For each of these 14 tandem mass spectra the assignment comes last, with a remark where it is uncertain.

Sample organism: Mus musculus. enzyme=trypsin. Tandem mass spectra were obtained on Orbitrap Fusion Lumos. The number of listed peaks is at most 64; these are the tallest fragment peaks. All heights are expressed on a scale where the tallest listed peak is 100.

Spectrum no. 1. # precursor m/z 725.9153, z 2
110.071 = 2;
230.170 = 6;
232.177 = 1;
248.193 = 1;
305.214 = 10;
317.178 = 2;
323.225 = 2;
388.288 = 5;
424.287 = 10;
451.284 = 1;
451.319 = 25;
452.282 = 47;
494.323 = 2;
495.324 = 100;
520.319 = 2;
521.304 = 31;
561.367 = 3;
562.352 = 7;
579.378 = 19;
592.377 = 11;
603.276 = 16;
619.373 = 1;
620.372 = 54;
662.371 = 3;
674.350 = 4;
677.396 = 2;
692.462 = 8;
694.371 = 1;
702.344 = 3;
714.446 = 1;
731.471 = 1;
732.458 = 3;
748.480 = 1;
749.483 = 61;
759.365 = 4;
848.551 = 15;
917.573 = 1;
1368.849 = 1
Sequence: [+304.2071]-FC[+47.9847]VGLQK[+304.2071]
Conf.: 0.40
Fragment assignments:
y4	749.48
b1	452.28
y1	451.32
y2	579.38
b2	603.28
y5	848.55
a1	424.29
intact tag	305.21
y3	692.46
y2-17	562.35
a3	674.35
b4	759.37
b3	702.34
y4-17	732.46
y2-18	561.37
y4-18	731.47

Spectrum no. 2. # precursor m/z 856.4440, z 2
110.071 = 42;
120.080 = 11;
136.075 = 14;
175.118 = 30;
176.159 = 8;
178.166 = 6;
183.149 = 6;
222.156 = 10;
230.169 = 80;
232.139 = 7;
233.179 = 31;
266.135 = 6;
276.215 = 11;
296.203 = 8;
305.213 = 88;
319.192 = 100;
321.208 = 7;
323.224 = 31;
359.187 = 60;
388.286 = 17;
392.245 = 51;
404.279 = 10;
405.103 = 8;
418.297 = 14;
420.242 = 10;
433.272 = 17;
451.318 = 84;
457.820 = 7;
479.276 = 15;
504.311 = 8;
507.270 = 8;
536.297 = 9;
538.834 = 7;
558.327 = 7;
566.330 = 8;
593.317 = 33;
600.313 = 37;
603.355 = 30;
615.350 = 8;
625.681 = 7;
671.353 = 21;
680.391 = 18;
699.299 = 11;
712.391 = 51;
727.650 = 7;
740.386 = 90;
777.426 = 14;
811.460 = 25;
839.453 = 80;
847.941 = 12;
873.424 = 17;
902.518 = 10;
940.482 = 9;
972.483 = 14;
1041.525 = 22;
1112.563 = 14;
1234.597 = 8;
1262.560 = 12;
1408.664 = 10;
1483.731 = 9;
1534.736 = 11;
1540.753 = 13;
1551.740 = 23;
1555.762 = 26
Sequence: [+304.2071]-SSGGFVW[+15.9949]AC[+45.9877]K[+304.2071]
Conf.: 0.40
Fragment assignments:
b5	740.39
intact tag	305.21
y1	451.32
b6	839.45
b1	392.25
a5	712.39
y2	600.31
b4	593.32
a6	811.46
b7	1041.53
y3	671.35
y4	873.42
b2	479.28
y5	972.48
b8	1112.56
immonium F	120.08
b3	536.30

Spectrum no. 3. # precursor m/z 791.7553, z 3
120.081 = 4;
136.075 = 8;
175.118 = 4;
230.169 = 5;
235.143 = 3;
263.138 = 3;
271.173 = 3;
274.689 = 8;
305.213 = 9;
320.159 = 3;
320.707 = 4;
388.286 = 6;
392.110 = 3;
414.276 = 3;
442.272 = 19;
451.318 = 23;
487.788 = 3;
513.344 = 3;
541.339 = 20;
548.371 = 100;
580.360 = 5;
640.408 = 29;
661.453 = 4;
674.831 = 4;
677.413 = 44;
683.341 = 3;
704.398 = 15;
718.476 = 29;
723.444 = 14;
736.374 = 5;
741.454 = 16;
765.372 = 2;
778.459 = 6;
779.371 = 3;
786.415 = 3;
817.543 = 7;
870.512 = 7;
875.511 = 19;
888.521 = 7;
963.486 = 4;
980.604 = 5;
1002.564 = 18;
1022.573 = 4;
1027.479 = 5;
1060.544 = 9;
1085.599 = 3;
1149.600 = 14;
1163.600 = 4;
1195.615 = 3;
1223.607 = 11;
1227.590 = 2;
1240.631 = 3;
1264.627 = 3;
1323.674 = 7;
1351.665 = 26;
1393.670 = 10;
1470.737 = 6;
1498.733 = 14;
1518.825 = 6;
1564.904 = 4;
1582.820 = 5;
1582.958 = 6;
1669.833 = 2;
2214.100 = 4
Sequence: (tmtpro)-ARGDGPW(ox)YQFPTPEK(tmtpro)
Conf.: 0.40
Competing matches: (tmtpro)-ARGDGP(ox)WYQFPTPEK(tmtpro), probability 0.35
Fragment assignments (best match):
y3	677.41
b9	1351.67
y1	451.32
y5	875.51
b4	704.40
b10	1498.73
b8	1223.61
b7	1060.54
intact tag	305.21
immonium Y	136.08
a9	1323.67
y4	778.46
a10	1470.74
y2	580.36
immonium F	120.08
y6	1022.57
a8	1195.62
y11	1669.83

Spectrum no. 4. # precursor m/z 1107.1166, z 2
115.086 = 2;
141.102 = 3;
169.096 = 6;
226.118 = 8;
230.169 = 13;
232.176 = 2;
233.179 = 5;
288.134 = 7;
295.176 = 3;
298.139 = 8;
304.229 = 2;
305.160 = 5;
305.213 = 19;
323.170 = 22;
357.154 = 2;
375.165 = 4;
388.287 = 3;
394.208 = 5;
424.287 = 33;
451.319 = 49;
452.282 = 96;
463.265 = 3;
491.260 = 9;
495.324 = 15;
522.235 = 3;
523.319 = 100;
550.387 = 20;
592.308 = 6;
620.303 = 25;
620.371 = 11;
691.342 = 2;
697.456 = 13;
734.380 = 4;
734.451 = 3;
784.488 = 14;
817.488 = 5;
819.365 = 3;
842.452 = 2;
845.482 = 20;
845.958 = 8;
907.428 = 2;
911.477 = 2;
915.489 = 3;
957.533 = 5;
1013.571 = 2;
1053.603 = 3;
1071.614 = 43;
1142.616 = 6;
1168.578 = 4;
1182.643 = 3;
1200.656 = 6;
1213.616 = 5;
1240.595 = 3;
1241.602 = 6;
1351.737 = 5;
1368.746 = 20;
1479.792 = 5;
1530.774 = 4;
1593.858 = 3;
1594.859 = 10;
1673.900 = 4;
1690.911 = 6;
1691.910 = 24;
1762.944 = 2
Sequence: (tmtpro)-FAPPQPAEPW(kyn)SFVK(tmtpro)
Conf.: 0.90
Fragment assignments:
b2	523.32
b1	452.28
y1	451.32
y6	1071.61
a1	424.29
int. PPQPAE	620.30
int. PPQ	323.17
y9	1368.75
b5	845.48
y2	550.39
intact tag	305.21
a2	495.32
y4	784.49
y3	697.46
b3	620.37
int. PPQPA	491.26
int. PAE	298.14
int. PQ	226.12
y12^2	845.96
int. PW(kyn)	288.13
y12	1690.91
y7	1200.66
b8	1142.62
int. AP	169.10
a5	817.49
int. APPQ	394.21
y5-17	957.53
int. PW(kyn)S	375.17
int. AP-28	141.10
y11	1593.86
y6-18	1053.60
y7-18	1182.64
int. PW(kyn)SF	522.24
int. PW(kyn)S-18	357.15
b7	1013.57

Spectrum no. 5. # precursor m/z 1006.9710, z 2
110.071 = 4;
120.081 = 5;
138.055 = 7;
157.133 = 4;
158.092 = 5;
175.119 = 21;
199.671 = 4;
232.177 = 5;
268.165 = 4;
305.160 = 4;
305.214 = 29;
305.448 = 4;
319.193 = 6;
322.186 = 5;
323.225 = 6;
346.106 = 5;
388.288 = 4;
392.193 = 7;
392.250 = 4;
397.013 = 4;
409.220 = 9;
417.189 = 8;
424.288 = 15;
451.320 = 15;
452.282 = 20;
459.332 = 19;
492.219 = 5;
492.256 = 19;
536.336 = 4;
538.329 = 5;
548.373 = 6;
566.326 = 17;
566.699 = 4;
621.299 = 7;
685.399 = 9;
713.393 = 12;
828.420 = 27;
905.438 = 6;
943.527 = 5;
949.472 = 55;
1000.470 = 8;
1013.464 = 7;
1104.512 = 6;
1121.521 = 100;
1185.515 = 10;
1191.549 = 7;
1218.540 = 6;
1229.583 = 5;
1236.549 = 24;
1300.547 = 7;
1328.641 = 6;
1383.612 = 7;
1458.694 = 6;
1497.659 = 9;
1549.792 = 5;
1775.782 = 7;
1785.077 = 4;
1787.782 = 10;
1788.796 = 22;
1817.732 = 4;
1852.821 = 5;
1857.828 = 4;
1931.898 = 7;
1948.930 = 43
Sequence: (tmtpro)-FNFN(deam)GDTQVEM(ox)SFR
Conf.: 0.99
Fragment assignments:
y10-64	1121.52
y8-64	949.47
intact tag	305.21
b4	828.42
y11-64	1236.55
y1	175.12
b1	452.28
y4-64	492.26
b2	566.33
a1	424.29
b3	713.39
y10	1185.52
y13-64	1497.66
a3	685.40
y3	409.22
b6	1000.47
y8	1013.46
y5-64	621.30
y11	1300.55
y12-64	1383.61
y3-17	392.19
b9	1328.64
y2	322.19
b8	1229.58
y1-17	158.09
a2	538.33
immonium F	120.08
y2-17	305.16

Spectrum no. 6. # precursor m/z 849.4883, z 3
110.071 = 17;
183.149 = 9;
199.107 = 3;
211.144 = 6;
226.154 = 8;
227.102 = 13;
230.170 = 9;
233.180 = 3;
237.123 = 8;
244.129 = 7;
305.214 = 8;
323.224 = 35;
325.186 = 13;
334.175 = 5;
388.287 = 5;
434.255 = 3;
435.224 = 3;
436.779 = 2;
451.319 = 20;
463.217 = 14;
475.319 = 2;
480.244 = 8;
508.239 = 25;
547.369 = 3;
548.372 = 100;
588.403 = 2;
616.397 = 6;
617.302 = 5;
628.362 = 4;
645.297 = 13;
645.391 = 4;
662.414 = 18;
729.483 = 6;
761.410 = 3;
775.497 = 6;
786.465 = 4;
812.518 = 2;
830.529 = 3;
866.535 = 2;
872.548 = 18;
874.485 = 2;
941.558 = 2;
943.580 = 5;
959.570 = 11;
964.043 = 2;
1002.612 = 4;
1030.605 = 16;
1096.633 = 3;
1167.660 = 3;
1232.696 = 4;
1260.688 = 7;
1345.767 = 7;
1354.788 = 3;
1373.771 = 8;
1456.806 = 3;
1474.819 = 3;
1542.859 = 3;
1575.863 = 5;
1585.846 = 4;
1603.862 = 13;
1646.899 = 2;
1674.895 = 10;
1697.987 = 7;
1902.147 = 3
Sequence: (tmtpro)-VAPE(-h2o)EHPTLLTEAPLNPK(tmtpro)
Conf.: 0.40
Competing matches: (tmtpro)-VAPEE(-h2o)HPTLLTEAPLNPK(tmtpro), probability 0.40; (tmtpro)-VAPEEHPT(-h2o)LLTEAPLNPK(tmtpro), probability 0.10
Fragment assignments (best match):
y2	548.37
y1	451.32
y3	662.41
y5	872.55
immonium H	110.07
b12	1603.86
int. PLN	325.19
b13	1674.90
int. PL-28	183.15
b10	1373.77
intact tag	305.21
b9	1260.69
int. PL	211.14
y4	775.50
a12	1575.86
y6	943.58
b12-18	1585.85
a9	1232.70
y3-17	645.39
b11	1474.82
b11-18	1456.81
int. PT	199.11
b2	475.32
y5^2	436.78
a13	1646.90

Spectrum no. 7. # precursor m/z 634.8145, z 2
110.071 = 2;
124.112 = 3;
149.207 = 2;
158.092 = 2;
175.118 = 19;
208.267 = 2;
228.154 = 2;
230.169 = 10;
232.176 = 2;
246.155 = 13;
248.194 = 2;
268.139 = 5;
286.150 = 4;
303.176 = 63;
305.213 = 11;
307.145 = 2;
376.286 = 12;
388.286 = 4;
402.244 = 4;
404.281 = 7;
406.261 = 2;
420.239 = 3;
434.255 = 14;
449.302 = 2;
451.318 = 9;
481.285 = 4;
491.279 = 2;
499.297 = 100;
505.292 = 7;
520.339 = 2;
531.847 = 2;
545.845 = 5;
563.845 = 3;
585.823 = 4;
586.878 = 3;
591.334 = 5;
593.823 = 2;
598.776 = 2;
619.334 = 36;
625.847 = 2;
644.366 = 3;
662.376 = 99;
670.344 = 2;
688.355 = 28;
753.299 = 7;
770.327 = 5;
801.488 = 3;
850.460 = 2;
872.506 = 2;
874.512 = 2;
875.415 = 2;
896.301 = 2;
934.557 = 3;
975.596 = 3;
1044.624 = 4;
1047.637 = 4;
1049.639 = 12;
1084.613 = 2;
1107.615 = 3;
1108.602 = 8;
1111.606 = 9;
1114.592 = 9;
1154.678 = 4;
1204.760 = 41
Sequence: [+304.2071]-EANC[+45.9877]PVGAR picked at isotope +2
Conf.: 0.90
Fragment assignments:
y5	499.30
y3	303.18
b3	619.33
y1	175.12
b1	434.26
y2	246.16
intact tag	305.21
b2	505.29
a3	591.33
y4	402.24
y3-17	286.15
a1	406.26
y1-17	158.09

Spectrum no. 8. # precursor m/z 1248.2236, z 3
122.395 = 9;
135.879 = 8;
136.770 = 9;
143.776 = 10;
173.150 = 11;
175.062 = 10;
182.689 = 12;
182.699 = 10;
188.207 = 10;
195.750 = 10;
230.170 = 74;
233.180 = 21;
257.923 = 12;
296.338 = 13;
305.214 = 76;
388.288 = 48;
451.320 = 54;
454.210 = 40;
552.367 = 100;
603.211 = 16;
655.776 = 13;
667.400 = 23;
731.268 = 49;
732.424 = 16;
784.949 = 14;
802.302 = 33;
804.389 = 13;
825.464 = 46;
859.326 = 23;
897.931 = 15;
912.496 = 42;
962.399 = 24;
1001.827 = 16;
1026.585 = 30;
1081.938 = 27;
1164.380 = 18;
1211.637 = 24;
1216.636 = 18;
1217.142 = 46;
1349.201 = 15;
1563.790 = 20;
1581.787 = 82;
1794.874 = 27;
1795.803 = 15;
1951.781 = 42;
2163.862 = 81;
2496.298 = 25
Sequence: [+304.2071]-C[+45.9877]C[+45.9877]QAGC[+45.9877]SSVC[+45.9877]SK[+304.2071]PN[+0.9840]GPSEGELSGTDTK[+304.2071]
Conf.: 0.90
Fragment assignments:
y2	552.37
y13	1581.79
intact tag	305.21
y1	451.32
b3	731.27
y5	825.46
y6	912.50
b1	454.21
b4	802.30
y9	1211.64
y3	667.40
b5	859.33
y13-18	1563.79
b8-18	1164.38
int. SK[+304.2071]PN[+0.9840]	732.42
b2	603.21

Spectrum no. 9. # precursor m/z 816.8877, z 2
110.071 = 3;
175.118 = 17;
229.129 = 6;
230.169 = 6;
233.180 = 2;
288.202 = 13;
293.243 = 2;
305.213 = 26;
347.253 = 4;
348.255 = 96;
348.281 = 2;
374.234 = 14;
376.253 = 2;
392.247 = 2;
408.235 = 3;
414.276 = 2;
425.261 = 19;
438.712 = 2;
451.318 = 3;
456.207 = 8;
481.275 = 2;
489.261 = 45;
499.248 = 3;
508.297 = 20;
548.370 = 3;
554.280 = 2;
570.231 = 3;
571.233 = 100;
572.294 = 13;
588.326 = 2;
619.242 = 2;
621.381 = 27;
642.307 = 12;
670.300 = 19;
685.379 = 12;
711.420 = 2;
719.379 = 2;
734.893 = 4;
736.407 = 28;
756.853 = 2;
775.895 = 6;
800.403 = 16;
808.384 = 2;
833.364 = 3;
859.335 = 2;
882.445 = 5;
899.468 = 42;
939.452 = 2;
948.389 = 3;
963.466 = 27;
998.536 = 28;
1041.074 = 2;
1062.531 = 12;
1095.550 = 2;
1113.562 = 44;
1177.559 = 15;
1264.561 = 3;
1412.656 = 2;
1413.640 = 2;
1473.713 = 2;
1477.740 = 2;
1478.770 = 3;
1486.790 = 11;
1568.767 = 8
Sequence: [+304.2071]-C[+47.9847]DVYDIM[+15.9949]HLR
Conf.: 0.40
Fragment assignments:
b2	571.23
y9-64	1113.56
y7-64	899.47
y6-64	736.41
y8-64	998.54
y7	963.47
y5-64	621.38
intact tag	305.21
y4-64	508.30
b3	670.30
y3	425.26
y1	175.12
y6	800.40
y9	1177.56
y2	288.20
y4	572.29
a3	642.31
y5	685.38
y8	1062.53
b1	456.21
b5	948.39
y3-17	408.24
b4	833.36
immonium H	110.07
y4-18	554.28

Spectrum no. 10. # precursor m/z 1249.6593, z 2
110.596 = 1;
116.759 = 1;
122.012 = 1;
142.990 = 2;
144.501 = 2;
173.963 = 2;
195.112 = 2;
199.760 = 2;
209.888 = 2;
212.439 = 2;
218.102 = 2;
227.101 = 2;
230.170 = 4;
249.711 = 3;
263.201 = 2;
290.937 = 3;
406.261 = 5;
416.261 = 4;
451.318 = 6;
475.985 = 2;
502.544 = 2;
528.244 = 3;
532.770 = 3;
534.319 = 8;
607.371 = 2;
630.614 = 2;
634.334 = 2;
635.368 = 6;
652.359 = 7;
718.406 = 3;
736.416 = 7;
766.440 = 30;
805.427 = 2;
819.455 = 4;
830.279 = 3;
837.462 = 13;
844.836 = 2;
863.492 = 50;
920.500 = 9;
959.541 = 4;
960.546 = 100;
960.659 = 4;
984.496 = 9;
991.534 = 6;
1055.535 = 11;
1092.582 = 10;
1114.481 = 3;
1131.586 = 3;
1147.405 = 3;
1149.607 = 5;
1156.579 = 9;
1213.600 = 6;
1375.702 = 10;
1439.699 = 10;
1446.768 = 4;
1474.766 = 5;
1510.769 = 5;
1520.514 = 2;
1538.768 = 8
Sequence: (tmtpro)-TQTTTM(ox)ATGPEVPPPW(diox)K(tmtpro)
Conf.: 0.90
Fragment assignments:
y5	960.55
y4	863.49
y3	766.44
b5	837.46
b7	1055.54
b11	1439.70
b11-64	1375.70
b8-64	1092.58
b6	984.50
b6-64	920.50
b8	1156.58
b2	534.32
b12	1538.77
b4	736.42
y2-17	652.36
b3	635.37
y1	451.32
b9	1213.60
b7-64	991.53
b12-64	1474.77
b9-64	1149.61
a12	1510.77
b1	406.26
b5-18	819.46
b4-18	718.41
int. PP	195.11
a3	607.37
int. PE	227.10

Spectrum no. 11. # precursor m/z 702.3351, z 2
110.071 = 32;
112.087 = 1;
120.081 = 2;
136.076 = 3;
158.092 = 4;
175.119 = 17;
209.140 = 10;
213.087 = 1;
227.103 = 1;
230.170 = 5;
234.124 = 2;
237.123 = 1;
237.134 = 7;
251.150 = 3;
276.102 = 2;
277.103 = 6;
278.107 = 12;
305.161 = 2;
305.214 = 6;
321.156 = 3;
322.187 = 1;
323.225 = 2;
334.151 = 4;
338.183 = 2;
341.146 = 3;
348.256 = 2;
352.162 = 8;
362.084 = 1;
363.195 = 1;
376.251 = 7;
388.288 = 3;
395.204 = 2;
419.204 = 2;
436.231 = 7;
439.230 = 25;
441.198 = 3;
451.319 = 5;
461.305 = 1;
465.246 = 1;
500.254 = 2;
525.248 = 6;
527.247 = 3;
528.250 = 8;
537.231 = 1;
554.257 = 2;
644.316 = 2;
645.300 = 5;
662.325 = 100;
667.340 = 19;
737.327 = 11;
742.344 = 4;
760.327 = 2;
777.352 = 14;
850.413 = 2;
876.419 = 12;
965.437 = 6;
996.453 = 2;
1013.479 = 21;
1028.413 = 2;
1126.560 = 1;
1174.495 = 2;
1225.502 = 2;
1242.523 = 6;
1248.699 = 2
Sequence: [+304.2071]-AC[+45.9877]PDIDTYR
Conf.: 0.90
Fragment assignments:
y3	439.23
y5	667.34
y1	175.12
b4	737.33
b1	376.25
intact tag	305.21
b6	965.44
b2	525.25
y1-17	158.09
immonium Y	136.08
int. PDID	441.20
y2-17	321.16
y8	1028.41
a1	348.26
y4	554.26
y2	338.18
b5	850.41
immonium R-17	112.09
int. C[+45.9877]PD	362.08
y4-17	537.23

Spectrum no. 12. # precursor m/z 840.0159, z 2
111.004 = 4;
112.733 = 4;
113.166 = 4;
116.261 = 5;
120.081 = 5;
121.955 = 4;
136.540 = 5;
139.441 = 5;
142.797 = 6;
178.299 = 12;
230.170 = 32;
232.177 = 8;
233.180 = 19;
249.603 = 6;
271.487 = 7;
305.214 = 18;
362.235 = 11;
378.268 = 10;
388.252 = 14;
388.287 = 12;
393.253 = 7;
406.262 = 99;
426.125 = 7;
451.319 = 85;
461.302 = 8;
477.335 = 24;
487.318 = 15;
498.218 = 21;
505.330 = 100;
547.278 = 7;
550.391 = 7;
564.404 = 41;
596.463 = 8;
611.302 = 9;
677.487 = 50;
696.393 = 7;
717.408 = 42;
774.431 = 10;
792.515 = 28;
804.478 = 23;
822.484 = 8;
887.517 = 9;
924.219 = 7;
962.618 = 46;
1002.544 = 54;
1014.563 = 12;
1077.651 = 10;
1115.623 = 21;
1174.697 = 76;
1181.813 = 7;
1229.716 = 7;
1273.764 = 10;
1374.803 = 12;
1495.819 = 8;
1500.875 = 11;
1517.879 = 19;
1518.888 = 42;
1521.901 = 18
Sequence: (tmtpro)-TVPN(deam)GLDILK(tmtpro)
Conf.: 0.99
Fragment assignments:
b2	505.33
b1	406.26
y1	451.32
y8	1174.70
b7	1002.54
y3	677.49
y6	962.62
b4	717.41
y2	564.40
y4	792.52
a2	477.34
int. PN(deam)GLD	498.22
b8	1115.62
intact tag	305.21
b2-18	487.32
y9	1273.76
b5	774.43
y7	1077.65
a1	378.27
b6	887.52
int. PN(deam)GLDI	611.30

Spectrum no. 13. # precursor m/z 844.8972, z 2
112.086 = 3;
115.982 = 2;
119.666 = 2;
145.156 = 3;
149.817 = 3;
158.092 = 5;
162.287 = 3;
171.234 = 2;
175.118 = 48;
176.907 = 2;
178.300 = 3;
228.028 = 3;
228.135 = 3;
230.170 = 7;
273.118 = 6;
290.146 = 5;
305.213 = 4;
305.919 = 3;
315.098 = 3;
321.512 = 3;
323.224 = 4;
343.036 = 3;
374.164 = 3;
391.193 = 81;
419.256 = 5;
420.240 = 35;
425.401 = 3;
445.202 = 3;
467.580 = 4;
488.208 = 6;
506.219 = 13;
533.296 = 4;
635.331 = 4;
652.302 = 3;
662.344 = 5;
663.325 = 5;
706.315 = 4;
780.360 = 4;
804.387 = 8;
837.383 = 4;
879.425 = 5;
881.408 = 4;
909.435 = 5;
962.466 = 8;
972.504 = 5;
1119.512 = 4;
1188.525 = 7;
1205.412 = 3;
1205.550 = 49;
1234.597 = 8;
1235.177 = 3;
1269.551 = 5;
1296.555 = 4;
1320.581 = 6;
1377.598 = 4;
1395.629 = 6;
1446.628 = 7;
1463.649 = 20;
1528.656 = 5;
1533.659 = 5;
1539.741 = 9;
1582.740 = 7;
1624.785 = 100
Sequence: (tmtpro)-N(deam)NEM(ox)VQFNTDR
Conf.: 0.95
Fragment assignments:
y3	391.19
y10-64	1205.55
y1	175.12
b1	420.24
b8-64	1234.60
y8-64	962.47
y2-17	273.12
y4-17	488.21
y7	879.43
y10	1269.55
y2	290.15
b3	663.33
b5	909.44
y1-17	158.09
a3	635.33
y6	780.36
intact tag	305.21
y5	652.30
y3-17	374.16
immonium R-17	112.09

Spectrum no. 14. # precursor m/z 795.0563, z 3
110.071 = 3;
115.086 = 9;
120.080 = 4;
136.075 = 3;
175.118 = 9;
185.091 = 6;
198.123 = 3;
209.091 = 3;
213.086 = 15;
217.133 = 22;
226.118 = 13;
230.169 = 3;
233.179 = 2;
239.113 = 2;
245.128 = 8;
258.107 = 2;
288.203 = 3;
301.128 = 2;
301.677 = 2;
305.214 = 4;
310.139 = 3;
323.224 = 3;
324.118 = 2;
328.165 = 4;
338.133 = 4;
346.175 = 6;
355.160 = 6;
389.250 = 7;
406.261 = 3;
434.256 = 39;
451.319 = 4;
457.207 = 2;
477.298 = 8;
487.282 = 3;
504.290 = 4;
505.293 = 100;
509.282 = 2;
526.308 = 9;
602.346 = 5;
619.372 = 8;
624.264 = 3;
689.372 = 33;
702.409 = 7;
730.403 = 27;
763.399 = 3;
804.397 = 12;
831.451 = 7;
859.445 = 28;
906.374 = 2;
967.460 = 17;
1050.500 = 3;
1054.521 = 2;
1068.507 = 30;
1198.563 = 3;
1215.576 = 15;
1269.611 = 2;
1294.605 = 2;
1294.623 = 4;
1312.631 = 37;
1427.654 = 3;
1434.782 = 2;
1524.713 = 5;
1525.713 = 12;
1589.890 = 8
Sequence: (tmtpro)-EAPQEPDPFTYDYHTLR
Conf.: 0.99
Fragment assignments:
b2	505.29
b1	434.26
y10	1312.63
y5	689.37
y8	1068.51
b5	859.45
b4	730.40
int. PF-28	217.13
y7	967.46
y9	1215.58
int. PD	213.09
int. PQ	226.12
y6	804.40
y4	526.31
y1	175.12
int. PF	245.13
a2	477.30
a5	831.45
a4	702.41
y3	389.25
int. PD-28	185.09
int. PQE	355.16
int. PFT	346.18
y12	1524.71
b3	602.35
y10-18	1294.62
int. PFT-18	328.17
intact tag	305.21
immonium F	120.08
immonium H	110.07
y11	1427.65
int. PDP	310.14
a1	406.26
y8-18	1050.50
b2-18	487.28
int. PQ-28	198.12
int. PFTYD	624.26
immonium Y	136.08
y2	288.20
int. YH	301.13
y4-17	509.28
int. HT	239.11
int. QE	258.11
int. PDPF	457.21